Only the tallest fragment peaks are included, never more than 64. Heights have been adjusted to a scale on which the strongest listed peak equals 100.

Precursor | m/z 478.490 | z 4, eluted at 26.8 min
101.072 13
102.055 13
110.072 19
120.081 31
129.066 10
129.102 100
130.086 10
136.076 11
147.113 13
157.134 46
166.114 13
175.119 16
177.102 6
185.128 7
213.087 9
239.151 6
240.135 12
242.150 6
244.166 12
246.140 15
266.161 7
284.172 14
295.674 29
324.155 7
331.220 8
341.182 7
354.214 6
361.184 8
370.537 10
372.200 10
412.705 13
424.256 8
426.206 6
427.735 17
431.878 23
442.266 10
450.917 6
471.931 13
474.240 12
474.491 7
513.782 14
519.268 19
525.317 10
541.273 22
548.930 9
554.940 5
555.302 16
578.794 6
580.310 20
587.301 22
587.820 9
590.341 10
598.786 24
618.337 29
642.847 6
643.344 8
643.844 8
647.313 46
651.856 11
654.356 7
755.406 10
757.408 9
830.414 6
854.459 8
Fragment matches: 175.119 [y1], 331.220 [y2], 166.114 [y2^2], 412.705 [y7^2], 541.273 [y9^2], 361.184 [y9^3], 598.786 [y10^2], 647.313 [y11^2], 431.878 [y11^3], 372.200 [b3], 519.268 [b4], 618.337 [b5], 830.414 [b7], 590.341 [a5], 474.240 [parent-17^4], 341.182 [int(PDK)], 102.055 [immonium E], 120.081 [immonium F], 474.491 [parent-17^4 13C]
Sequence: TNRFVPDKEFSGSDRR (highly likely)
Formula: C81H127N27O27
Calculated mass: 1909.9395 Da
Backbone bonds with an ion: 8 of 15
Source protein: SNW domain-containing protein 1 (SNW1, Q13573)
Protein's organism: Homo sapiens
Precursor neutral mass: 1909.931 Da
Residues the ladder does not order: T1-R3, K8-E9, F10-D14

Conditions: The sample under study is from Homo sapiens. Experimental condition: strain: K562; material: nuclear fraction; extract: total protein; method: nanoLC-MS/MS Q Exactive Plus, data-dependent; fraction: unfractionated. Protein digestion was performed with trypsin. Fragmentation type: HCD.